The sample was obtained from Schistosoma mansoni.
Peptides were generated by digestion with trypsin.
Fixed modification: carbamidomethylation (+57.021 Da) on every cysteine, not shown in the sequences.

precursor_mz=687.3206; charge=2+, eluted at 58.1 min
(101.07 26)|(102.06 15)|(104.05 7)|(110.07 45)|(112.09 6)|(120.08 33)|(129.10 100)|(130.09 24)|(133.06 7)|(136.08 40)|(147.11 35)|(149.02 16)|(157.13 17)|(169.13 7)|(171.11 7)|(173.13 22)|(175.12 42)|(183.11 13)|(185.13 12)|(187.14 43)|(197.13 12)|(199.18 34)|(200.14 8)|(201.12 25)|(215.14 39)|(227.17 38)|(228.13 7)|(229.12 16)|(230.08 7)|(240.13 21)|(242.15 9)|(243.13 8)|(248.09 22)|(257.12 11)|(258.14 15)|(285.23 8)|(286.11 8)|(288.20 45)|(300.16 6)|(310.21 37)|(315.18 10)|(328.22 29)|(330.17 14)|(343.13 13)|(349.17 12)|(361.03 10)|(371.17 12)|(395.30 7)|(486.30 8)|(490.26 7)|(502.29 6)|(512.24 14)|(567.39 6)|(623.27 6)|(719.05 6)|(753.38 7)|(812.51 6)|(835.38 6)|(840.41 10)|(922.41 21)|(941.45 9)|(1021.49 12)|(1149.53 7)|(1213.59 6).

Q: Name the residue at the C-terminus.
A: It is lysine (K).

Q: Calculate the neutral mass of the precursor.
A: Multiplying (m/z − 1.00728) by 2 gives a neutral mass of 1372.627 Da.

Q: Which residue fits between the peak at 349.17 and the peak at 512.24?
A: The difference is 163.07, which corresponds to tyrosine (Y), residue mass 163.06.

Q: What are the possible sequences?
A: NGNFTSLQYSDK
Posterior probability: 99%

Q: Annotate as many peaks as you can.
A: 101.07 [Imm-Q] | 120.08 [Imm-F] | 129.10 [y(1)-H2O] | 130.09 [y(1)-NH3] | 136.08 [Imm-Y] | 147.11 [y(1)] | 286.11 [b(3)] | 349.17 [y(3)] | 512.24 [y(4)] | 623.27 [y(5)-NH3] | 753.38 [y(6)] | 840.41 [y(7)]

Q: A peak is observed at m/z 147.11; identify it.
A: m/z: 147.11 | Ion: y(1) | Description: the last residue (K), charge 1+